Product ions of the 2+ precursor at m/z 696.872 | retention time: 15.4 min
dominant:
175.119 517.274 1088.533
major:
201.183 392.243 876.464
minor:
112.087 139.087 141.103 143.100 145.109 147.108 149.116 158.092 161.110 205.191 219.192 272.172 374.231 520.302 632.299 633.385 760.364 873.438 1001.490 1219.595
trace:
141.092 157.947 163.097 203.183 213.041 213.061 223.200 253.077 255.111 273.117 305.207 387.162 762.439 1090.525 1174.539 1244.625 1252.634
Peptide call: (itraq8)-SQLQDLNDR [0.99]
Chemical formula: C50[13C]7H97N18[15N]O21 | Calculated monoisotopic mass: 1391.7312 Da | Explained intensity: 49%
Matched peaks: {"imm. R-NH3": 112.087, "y1-NH3": 158.092, "y1": 175.119, "y2-NH3": 273.117, "y3-NH3": 387.162, "b1": 392.243, "y4": 517.274, "b2": 520.302, "y5": 632.299, "b3": 633.385, "y6": 760.364, "y7": 873.438, "b5": 876.464, "y8": 1001.490}

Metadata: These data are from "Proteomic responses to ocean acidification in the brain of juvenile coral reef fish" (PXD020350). The specimen is from Acanthochromis polyacanthus. Recorded for this sample: material: whole brain; time: juvenile, 5 weeks old; extract: protein, tryptic peptides, SCX fractionated; mixed channels: control and elevated CO2 (short-term, long-term, inter-generational) for sensitive and tolerant parental phenotypes. The protease here was trypsin. Instrument: Q Exactive HF.